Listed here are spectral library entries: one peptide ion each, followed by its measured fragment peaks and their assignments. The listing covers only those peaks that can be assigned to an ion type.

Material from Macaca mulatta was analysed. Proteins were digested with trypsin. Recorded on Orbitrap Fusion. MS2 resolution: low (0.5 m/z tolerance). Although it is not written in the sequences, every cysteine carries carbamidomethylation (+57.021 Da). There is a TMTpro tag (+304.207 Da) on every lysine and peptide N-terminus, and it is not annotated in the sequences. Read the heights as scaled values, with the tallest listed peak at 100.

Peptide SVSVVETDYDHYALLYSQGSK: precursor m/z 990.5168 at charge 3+
451.3 11 y1
538.4 13 y2
595.5 43 y3
596.5 10 y3 isotope
677.5 11 b4
706.4 13 y4-NH3
723.5 20 y4
768.9 33 b11(2+)
776.6 11 b5
786.0 12 y11(2+)
810.5 71 y5
811.5 24 y5 isotope
850.4 45 b12(2+)
876.9 10 b13-H2O(2+)
886.0 95 b13(2+)
905.6 15 b6
942.5 100 b14(2+)
973.5 75 y6
974.5 31 y6 isotope
999.5 46 b15(2+)
1080.6 28 b16(2+)
1086.6 51 y7
1087.6 24 y7 isotope
1115.1 11 b17-H2O(2+)
1121.6 24 b8
1122.6 12 b8 isotope
1124.1 10 b17(2+)
1179.1 12 b18-H2O(2+)
1199.7 33 y8
1200.7 15 y8 isotope
1270.7 38 y9
1271.8 21 y9 isotope
1399.7 41 b10
1400.7 21 b10 isotope
1433.8 15 y10
Assignment confidence: 0.99

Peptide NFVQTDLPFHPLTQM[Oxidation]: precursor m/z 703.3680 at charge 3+
493.8 27 y8(2+)
508.4 98 y4
509.3 25 y4 isotope
561.9 48 b7(2+)
566.4 18 b2
605.3 11 y5
665.5 27 b3
683.8 15 b9(2+)
724.4 23 y6-H2O
742.4 20 y6
752.4 21 b10(2+)
793.5 14 b4
857.5 31 b12(2+)
908.0 23 b13(2+)
972.0 41 b14(2+)
986.5 100 y8
987.5 35 y8 isotope
1009.6 31 b6
1010.6 10 b6 isotope
1122.7 29 b7
1123.7 16 b7 isotope
Assignment confidence: 0.99